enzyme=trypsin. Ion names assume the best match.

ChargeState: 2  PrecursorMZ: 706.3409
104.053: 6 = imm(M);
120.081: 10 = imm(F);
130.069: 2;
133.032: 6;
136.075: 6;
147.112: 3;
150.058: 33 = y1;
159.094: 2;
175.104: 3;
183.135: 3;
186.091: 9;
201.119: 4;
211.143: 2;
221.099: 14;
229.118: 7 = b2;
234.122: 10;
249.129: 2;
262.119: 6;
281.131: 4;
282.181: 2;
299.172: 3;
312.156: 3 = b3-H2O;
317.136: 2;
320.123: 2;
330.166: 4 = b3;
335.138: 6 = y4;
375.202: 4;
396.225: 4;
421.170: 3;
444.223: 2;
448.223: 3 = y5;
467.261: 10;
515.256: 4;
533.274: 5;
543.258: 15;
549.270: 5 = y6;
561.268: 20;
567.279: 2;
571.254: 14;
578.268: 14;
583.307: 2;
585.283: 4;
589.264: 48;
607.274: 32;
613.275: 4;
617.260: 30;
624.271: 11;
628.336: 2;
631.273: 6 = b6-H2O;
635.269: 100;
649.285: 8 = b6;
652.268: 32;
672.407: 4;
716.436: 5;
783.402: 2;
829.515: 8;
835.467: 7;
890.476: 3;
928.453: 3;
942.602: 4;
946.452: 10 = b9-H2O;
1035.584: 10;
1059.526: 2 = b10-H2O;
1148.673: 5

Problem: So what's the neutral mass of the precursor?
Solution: It is 1410.667 Da, since (m/z − 1.00728) × 2 gives that value.

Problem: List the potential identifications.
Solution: IDTFGDLTTIGGAM (almost certain)